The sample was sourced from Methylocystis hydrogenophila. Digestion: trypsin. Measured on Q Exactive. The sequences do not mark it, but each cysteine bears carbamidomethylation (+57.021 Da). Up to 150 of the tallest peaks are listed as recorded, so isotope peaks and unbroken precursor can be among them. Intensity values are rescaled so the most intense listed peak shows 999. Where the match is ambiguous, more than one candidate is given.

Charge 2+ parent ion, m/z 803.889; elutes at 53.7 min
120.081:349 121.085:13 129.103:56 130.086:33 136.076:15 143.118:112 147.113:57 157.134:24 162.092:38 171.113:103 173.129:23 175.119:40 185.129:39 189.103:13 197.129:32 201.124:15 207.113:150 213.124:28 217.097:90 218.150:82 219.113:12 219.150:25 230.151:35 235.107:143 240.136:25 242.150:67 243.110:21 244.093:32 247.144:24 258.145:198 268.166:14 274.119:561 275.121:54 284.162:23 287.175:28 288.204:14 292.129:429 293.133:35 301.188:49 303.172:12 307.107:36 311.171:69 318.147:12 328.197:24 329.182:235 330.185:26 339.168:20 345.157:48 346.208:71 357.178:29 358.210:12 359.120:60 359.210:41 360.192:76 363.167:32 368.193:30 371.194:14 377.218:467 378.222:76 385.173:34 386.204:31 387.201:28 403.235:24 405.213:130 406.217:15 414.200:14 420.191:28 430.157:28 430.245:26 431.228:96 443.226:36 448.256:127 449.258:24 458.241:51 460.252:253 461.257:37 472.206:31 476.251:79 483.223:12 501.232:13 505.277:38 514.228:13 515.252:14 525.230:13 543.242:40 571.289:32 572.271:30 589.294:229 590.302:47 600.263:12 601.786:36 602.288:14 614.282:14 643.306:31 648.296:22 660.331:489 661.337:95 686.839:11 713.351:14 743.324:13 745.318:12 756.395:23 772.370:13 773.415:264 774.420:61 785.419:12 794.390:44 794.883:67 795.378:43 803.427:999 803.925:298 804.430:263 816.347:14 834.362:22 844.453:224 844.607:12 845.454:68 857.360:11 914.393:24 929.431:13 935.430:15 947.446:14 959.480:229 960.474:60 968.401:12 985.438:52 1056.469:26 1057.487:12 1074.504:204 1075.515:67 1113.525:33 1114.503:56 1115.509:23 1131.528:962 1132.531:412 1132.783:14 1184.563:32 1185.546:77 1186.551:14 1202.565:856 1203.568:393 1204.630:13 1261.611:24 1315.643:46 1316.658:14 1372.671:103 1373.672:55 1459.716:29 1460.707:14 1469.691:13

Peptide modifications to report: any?
Negative.

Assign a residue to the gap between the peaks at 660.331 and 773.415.
Measured gap 113.084 versus residue mass 113.084: a match to leucine or isoleucine (L/I).

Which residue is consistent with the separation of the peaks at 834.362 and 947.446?
Gap 113.084: leucine or isoleucine (L/I), residue mass 113.084.

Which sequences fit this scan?
* FSGLAGDDALAENQAK | 99%

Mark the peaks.
Imm-F 120.081 | Imm-F 13C 121.085 | y1-18 129.103 | y1-17 130.086 | int GL-28 143.118 | y1 147.113 | int LA-28 157.134 | int GL 171.113 | int LA 185.129 | y2-17 201.124 | a2 207.113 | b2-18 217.097 | y2 218.150 | b2 235.107 | int SGL-18 240.136 | int GLA 242.150 | int NQ 243.110 | int EN 244.093 | int SGL 258.145 | b3-18 274.119 | b3-18 13C 275.121 | b3 292.129 | b3 13C 293.133 | y3-18 328.197 | y3-17 329.182 | y3-17 13C 330.185 | y3 346.208 | int LAGD 357.178 | int AGDD 359.120 | int DALA 371.194 | a4 377.218 | a4 13C 378.222 | b4-18 387.201 | b4 405.213 | b4 13C 406.217 | y4-17 443.226 | a5 448.256 | a5 13C 449.258 | b5-18 458.241 | y4 460.252 | y4 13C 461.257 | b5 476.251 | y5-18 571.289 | y5-17 572.271 | y5 589.294 | y5 13C 590.302 | y12^2 601.786 | y12^2 13C 602.288 | y6-17 643.306 | b7 648.296 | y6 660.331 | y6 13C 661.337 | y14^2 686.839 | b8-18 745.318 | y7-17 756.395 | y7 773.415 | y7 13C 774.420 | parent-18^2 794.883 | parent-18^2 13C 795.378 | b9-18 816.347 | b9 834.362 | y8 844.453 | y8 13C 845.454 | b10-18 929.431 | b10 947.446 | y9 959.480 | y10-17 1057.487 | y10 1074.504 | y10 13C 1075.515 | y11-18 1113.525 | y11-17 1114.503 | y11-17 13C 1115.509 | y11 1131.528 | y11 13C 1132.531 | y12-18 1184.563 | y12-17 1185.546 | y12-17 13C 1186.551 | y12 1202.565 | y12 13C 1203.568 | y13 1315.643 | y14 1372.671 | y14 13C 1373.672

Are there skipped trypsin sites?
There are none.

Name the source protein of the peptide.
Heme-binding protein (F7D13_09505, A0ABX6EJE1, Methylocystis rosea), residues 134 to 149 (other genes whose proteins hold it: 1).

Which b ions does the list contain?
b2, b3, b4, b5, b7, b9 and b10.